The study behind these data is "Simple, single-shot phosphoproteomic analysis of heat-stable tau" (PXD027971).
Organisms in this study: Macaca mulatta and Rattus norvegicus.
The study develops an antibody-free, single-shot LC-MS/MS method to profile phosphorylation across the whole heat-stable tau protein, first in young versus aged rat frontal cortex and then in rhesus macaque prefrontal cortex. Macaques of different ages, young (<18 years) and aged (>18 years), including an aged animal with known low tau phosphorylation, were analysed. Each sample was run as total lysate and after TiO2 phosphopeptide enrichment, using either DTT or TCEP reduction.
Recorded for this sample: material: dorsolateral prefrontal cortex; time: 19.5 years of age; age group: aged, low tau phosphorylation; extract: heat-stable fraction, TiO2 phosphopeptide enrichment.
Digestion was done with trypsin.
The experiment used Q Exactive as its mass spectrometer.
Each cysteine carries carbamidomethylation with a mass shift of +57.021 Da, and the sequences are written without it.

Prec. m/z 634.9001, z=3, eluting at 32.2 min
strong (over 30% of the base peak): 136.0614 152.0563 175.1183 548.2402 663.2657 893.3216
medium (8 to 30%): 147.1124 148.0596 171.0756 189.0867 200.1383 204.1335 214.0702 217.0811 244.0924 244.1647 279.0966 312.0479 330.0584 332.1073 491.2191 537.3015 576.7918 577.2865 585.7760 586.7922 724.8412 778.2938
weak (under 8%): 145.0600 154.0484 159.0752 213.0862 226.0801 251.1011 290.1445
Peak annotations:
175.12 y1
189.09 a2
217.08 b2
244.09 int. DAG
290.14 y2
332.11 b3
491.22 y4
548.24 y5
663.27 y6
778.29 y7
893.32 y8
Peptide matches:
- SEDYDAGGSQDDDGSNDR (prob. 99%)
Modifications: none
Molecular formula: C71H103N23O39
Cleavages seen: 9 of 17
Measured neutral mass: 1901.678 Da